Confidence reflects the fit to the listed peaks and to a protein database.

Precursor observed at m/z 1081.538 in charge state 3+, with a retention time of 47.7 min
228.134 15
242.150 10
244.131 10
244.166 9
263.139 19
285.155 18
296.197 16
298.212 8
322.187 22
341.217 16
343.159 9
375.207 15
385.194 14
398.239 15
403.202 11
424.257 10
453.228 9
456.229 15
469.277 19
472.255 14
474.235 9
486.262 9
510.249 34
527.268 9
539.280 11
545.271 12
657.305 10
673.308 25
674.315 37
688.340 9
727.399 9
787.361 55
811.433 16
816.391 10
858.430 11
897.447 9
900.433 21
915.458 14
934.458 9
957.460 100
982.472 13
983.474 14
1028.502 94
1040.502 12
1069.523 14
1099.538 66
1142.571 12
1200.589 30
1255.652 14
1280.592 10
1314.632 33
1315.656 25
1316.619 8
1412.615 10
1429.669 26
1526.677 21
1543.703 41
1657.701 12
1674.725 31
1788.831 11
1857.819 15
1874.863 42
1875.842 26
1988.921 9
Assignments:
y2 322.187
y3 453.228
y4 510.249
y5 673.308
y6 787.361
y7 900.433
y8 957.460
y9 1028.502
y10 1099.538
y11 1200.589
y12 1314.632
y13 1429.669
y14 1543.703
y15 1674.725
y17 1874.863
b4 403.202
b5 474.235
b6 545.271
b7 674.315
b9 858.430
b10 915.458
b12 1142.571
b13 1255.652
y13-NH3 1412.615
y14-NH3 1526.677
y15-NH3 1657.701
y17-NH3 1857.819
b4-H2O 385.194
b5-H2O 456.229
b6-H2O 527.268
b10-H2O 897.447
a4 375.207
int(LN) 228.134
int(IAG) 242.150
int(TAA) 244.131
int(GLN) 285.155
int(LNL) 341.217
int(GLNL) 398.239
Peptide matches:
1. AMVTAAEIAGLNLISLMNDNTAAGLNYGMFR, probability 99%
Modified residues: none
Chemical formula: C140H228N38O44S3
Share of listed intensity explained: 74%
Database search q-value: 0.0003
Stretches of unproven order: A1-T4, I8-A9, L11-N12, S15-L16, F30-R31

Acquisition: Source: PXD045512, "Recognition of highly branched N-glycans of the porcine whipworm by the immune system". This one is from Trichuris suis. The protease here was trypsin. For these measurements the instrument was Q Exactive.